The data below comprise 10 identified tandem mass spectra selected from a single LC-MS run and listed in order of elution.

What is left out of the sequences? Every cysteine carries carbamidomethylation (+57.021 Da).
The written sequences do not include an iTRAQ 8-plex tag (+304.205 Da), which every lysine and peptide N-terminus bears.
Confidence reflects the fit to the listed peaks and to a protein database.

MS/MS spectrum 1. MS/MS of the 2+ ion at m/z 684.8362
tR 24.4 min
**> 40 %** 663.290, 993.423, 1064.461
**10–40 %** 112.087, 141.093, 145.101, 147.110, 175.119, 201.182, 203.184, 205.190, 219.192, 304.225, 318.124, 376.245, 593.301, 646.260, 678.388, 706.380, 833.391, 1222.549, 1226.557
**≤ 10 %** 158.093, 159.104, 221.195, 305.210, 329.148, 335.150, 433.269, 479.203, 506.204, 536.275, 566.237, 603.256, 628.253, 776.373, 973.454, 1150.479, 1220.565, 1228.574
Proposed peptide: ACGLPSGSCR
How sure: firm, 99%
Molecular formula: C47[13C]7H93N18[15N]O18S2; Calculated monoisotopic mass: 1367.6593 Da; Protein: Peptide-methionine (R)-S-oxide reductase (MSRB3, A0A452ECI2); Species: Capra hircus
Ions assigned: Imm-R-NH3 at 112.09 | y1-NH3 at 158.09 | y1 at 175.12 | y2-NH3 at 318.12 | internal PSGS at 329.15 | y2 at 335.15 | b1 at 376.25 | y4 at 479.20 | b2 at 536.28 | y5 at 566.24 | b3 at 593.30 | y6-NH3 at 646.26 | y6 at 663.29 | a4 at 678.39 | b4 at 706.38 | y7 at 776.37 | y8 at 833.39 | y9 at 993.42

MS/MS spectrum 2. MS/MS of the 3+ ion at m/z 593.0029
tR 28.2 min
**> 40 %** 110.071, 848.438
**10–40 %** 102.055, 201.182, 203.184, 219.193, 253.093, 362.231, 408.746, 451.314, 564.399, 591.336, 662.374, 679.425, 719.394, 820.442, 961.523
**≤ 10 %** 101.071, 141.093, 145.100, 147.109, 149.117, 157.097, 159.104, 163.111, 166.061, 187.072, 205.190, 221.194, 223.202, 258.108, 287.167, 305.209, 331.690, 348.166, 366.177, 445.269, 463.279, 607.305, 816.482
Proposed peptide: GTQAGEIHDLK
How sure: firm, 99%
Molecular formula: C63[13C]14H129N21[15N]2O24; Calculated monoisotopic mass: 1775.9991 Da
Ions assigned: Imm-Q at 101.07 | Imm-E at 102.06 | Imm-H at 110.07 | internal GE at 187.07 | internal HD at 253.09 | internal AGE at 258.11 | tag ion at 305.21 | b1 at 362.23 | internal IHD at 366.18 | y4^2 at 408.75 | b2-H2O at 445.27 | y1 at 451.31 | b2 at 463.28 | y2 at 564.40 | b3 at 591.34 | b9^2 at 607.31 | b4 at 662.37 | y3 at 679.43 | b5 at 719.39 | y4 at 816.48 | a6 at 820.44 | b6 at 848.44 | b7 at 961.52

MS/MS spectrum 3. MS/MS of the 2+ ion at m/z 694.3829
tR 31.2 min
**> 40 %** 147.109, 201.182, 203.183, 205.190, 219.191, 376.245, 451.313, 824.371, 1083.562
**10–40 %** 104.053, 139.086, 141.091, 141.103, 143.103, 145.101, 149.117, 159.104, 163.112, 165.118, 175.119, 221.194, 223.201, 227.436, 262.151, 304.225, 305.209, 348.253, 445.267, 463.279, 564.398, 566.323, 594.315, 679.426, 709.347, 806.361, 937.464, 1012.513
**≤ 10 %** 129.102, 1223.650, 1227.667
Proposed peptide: ASMDDLK
How sure: firm, 99%
Molecular formula: C45[13C]14H102N14[15N]2O19S; Calculated monoisotopic mass: 1386.7638 Da; Protein: Laminin subunit alpha-4 (LAMA4, A0A452FAG1); Species: Capra hircus
Ions assigned: Imm-M at 104.05 | tag ion at 305.21 | a1 at 348.25 | b1 at 376.25 | b2-H2O at 445.27 | y1 at 451.31 | b2 at 463.28 | y2 at 564.40 | a3 at 566.32 | b3 at 594.32 | y3 at 679.43 | b4 at 709.35 | b5-H2O at 806.36 | b5 at 824.37 | b6 at 937.46 | y6 at 1012.51

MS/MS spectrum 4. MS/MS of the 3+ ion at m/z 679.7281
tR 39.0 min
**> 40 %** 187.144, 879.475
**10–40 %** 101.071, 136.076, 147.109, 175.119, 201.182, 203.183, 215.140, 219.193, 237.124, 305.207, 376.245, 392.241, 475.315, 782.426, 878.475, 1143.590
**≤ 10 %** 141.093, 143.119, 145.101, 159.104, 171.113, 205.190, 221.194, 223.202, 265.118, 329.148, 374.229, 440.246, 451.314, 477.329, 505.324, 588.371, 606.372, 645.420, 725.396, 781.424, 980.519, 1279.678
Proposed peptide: AVIGIGIEEEDRK
How sure: good, 90%
Molecular formula: C75[13C]14H153N23[15N]2O28; Calculated monoisotopic mass: 2036.1727 Da; Protein: Pre-mRNA-processing factor 6 (PRPF6, A0A8C2NRB5); Species: Capra hircus
Ions assigned: b1 at 376.25 | y1 at 451.31 | b2 at 475.32 | b4 at 645.42 | y10^2 at 725.40 | y5 at 980.52 | y8 at 1279.68

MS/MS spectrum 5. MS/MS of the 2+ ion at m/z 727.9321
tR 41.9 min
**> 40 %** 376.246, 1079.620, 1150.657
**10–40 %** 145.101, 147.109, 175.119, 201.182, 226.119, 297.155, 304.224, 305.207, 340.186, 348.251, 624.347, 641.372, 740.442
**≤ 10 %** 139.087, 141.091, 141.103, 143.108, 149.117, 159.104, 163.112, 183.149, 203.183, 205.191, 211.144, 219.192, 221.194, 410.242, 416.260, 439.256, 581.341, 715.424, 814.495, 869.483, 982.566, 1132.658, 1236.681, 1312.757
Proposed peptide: APLEVPQALGR
How sure: firm, 99%
Molecular formula: C58[13C]7H111N18[15N]O18; Calculated monoisotopic mass: 1453.8560 Da
Ions assigned: y1 at 175.12 | internal PL-CO at 183.15 | internal PL at 211.14 | internal PQ at 226.12 | internal PQA at 297.16 | internal PLE at 340.19 | a1 at 348.25 | b1 at 376.25 | internal PQAL at 410.24 | y4 at 416.26 | internal PLEV at 439.26 | y6-NH3 at 624.35 | y6 at 641.37 | b4 at 715.42 | y7 at 740.44 | b5 at 814.50 | y8 at 869.48 | y9 at 982.57 | y10 at 1079.62

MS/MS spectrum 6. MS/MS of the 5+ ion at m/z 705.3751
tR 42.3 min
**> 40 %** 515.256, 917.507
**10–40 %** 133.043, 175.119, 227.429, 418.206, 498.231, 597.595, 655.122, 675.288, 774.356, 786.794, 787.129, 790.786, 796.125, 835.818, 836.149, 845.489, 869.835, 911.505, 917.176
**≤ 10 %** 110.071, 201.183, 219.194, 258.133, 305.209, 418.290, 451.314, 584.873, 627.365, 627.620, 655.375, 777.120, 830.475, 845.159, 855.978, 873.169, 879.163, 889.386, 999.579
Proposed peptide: LRPEVLRPEVPRPGNIGSGGFTDVCPQDR
How sure: good, 90%
Molecular formula: C145[13C]7H248N47[15N]O46S; Calculated monoisotopic mass: 3521.8468 Da; Protein: Caspase-9 (CASP9, A0A452E8W3); Species: Capra hircus
Ions assigned: Imm-C(cam) at 133.04 | y1 at 175.12 | y4^2 at 258.13 | y3 at 418.21 | b1 at 418.29 | y4-NH3 at 498.23 | y4 at 515.26 | b7^2 at 584.87 | y5 at 675.29 | y6 at 774.36 | b19^3 at 777.12 | b20^3 at 796.13 | b21^3 at 845.16 | y7 at 889.39 | b23^3 at 917.18 | b23^3 iso1 at 917.51 | b15-NH3^2 at 999.58

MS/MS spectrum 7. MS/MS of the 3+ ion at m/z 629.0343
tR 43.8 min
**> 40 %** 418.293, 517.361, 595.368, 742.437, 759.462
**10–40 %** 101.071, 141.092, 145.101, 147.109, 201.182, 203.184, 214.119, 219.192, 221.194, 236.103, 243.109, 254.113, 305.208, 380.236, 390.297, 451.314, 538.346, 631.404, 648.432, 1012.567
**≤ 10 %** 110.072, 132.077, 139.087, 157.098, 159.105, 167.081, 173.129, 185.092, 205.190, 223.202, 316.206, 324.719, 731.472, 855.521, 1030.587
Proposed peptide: IVNQPSSLFGSK
How sure: firm, 99%
Molecular formula: C71[13C]14H141N21[15N]2O24; Calculated monoisotopic mass: 1884.0930 Da; Protein: HECT-type E3 ubiquitin transferase (HUWE1, A0A452FFI7); Species: Capra hircus
Ions assigned: Imm-Q at 101.07 | internal PS-CO at 157.10 | internal PS-H2O at 167.08 | internal PS at 185.09 | internal VN at 214.12 | internal NQ at 243.11 | a1 at 390.30 | b1 at 418.29 | y1 at 451.31 | b2 at 517.36 | y2 at 538.35 | y3 at 595.37 | b3 at 631.40 | a4 at 731.47 | y4 at 742.44 | b4 at 759.46 | y5 at 855.52 | b7-H2O at 1012.57 | b7 at 1030.59

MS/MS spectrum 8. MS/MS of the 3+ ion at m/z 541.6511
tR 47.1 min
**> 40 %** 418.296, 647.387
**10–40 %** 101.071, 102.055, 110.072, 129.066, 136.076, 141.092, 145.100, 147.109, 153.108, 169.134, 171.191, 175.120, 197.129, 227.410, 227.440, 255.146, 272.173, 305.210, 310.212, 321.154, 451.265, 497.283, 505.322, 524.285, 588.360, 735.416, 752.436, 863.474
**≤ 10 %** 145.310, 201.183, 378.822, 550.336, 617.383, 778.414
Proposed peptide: LSTEQIPVLYR
How sure: firm, 99%
Molecular formula: C67[13C]7H123N18[15N]O21; Calculated monoisotopic mass: 1621.9346 Da
Ions assigned: Imm-Q at 101.07 | Imm-E at 102.06 | Imm-Y at 136.08 | internal PV-CO at 169.13 | y1 at 175.12 | internal PV at 197.13 | tag ion at 305.21 | internal IPV at 310.21 | y2-NH3 at 321.15 | b1 at 418.30 | y3 at 451.27 | b2 at 505.32 | y4 at 550.34 | b3-H2O at 588.36 | y5 at 647.39 | b4 at 735.42 | b5 at 863.47

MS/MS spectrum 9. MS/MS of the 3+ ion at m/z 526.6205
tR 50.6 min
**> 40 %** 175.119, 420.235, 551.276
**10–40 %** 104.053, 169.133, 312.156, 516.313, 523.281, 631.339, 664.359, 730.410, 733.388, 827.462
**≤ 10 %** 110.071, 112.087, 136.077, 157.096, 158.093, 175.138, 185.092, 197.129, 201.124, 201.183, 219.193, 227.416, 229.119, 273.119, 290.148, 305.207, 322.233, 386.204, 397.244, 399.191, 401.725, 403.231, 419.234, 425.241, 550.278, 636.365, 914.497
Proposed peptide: DMLSPVDIIDR
How sure: firm, 99%
Molecular formula: C61[13C]7H116N17[15N]O22S; Calculated monoisotopic mass: 1576.8437 Da
Ions assigned: Imm-M at 104.05 | Imm-R-NH3 at 112.09 | internal SP-CO at 157.10 | y1-NH3 at 158.09 | internal PV-CO at 169.13 | y1 at 175.12 | internal SP at 185.09 | internal PV at 197.13 | internal LS at 201.12 | internal DI at 229.12 | y2-NH3 at 273.12 | y2 at 290.15 | internal PVD at 312.16 | y3-NH3 at 386.20 | internal LSPV at 397.24 | y3 at 403.23 | b1 at 420.24 | internal PVDI at 425.24 | y4 at 516.31 | a2 at 523.28 | b2 at 551.28 | y5 at 631.34 | a3 at 636.37 | b3 at 664.36 | y6 at 730.41 | b4-H2O at 733.39 | y7 at 827.46 | y8 at 914.50

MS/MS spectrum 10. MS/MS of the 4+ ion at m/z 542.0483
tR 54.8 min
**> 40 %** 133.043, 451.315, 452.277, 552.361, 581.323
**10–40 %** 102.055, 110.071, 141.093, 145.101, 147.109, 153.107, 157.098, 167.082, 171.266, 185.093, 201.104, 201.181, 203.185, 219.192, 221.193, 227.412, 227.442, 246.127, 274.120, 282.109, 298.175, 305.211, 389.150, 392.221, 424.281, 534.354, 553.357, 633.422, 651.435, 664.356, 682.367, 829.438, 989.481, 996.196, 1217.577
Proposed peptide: FETFCLDPSLVTK
How sure: firm, 99%
Molecular formula: C85[13C]14H157N21[15N]2O28S; Calculated monoisotopic mass: 2164.1700 Da; Protein: Signal recognition particle subunit SRP68 (SRP68, A0A452E1M9); Species: Capra hircus
Ions assigned: Imm-E at 102.06 | Imm-C(cam) at 133.04 | internal PS-CO at 157.10 | internal PS-H2O at 167.08 | internal PS at 185.09 | internal CL-CO at 246.13 | internal CL at 274.12 | internal PSL at 298.18 | tag ion at 305.21 | internal CLD at 389.15 | a1 at 424.28 | y1 at 451.32 | b1 at 452.28 | y2-H2O at 534.35 | y2 at 552.36 | b2 at 581.32 | y3-H2O at 633.42 | y3 at 651.44 | b3-H2O at 664.36 | b3 at 682.37 | b4 at 829.44 | b5 at 989.48 | b7 at 1217.58

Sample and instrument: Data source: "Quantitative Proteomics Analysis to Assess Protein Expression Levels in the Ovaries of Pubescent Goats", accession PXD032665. The sample is from Capra hircus. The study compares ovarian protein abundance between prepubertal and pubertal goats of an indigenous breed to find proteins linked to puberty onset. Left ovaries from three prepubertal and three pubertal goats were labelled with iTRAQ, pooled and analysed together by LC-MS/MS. Sample conditions: strain: Anhui white goat; material: ovary; itraq mix: prepubertal and pubertal ovaries. Digestion: trypsin. Measured on Q Exactive HF.